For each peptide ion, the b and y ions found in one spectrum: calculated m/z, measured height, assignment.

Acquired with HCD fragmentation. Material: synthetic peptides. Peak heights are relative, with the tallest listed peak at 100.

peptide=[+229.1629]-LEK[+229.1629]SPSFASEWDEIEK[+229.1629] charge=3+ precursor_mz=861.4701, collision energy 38
343.254	26	b1
376.276	100	y1
415.281	18	b3²⁺
458.797	31	b4²⁺
472.297	27	b2
505.318	87	y2
507.323	3	b5²⁺
550.839	59	b6²⁺
618.402	47	y3
624.374	59	b7²⁺
659.892	58	b8²⁺
703.408	43	b9²⁺
747.445	51	y4
767.930	56	b10²⁺
829.555	10	b3
860.969	12	b11²⁺
862.472	45	y5
916.587	12	b4
918.483	42	b12²⁺
983.004	16	b13²⁺
1039.546	3	b14²⁺
1048.551	21	y6
1056.057	3	y14²⁺
1100.672	3	b6
1104.067	2	b15²⁺
1120.578	2	y15²⁺
1177.594	8	y7
1247.740	5	b7
1264.626	9	y8
1318.777	3	b8
1335.663	4	y9
1405.809	2	b9
1534.852	2	b10
1666.816	1	y12

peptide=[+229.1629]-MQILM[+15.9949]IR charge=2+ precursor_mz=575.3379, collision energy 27
175.119	100	y1
288.203	17	y2
361.211	62	b1
489.269	27	b2
548.323	13	y4
602.353	43	b3
661.407	11	y5
715.437	49	b4
789.465	28	y6
862.473	49	b5
975.557	25	b6

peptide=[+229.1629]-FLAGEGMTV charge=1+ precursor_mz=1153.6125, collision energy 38
219.134	3	y2
377.239	100	b1
490.323	61	b2
561.360	33	b3
618.381	22	b4
747.424	20	b5
804.445	23	b6
935.486	5	b7
1036.533	2	b8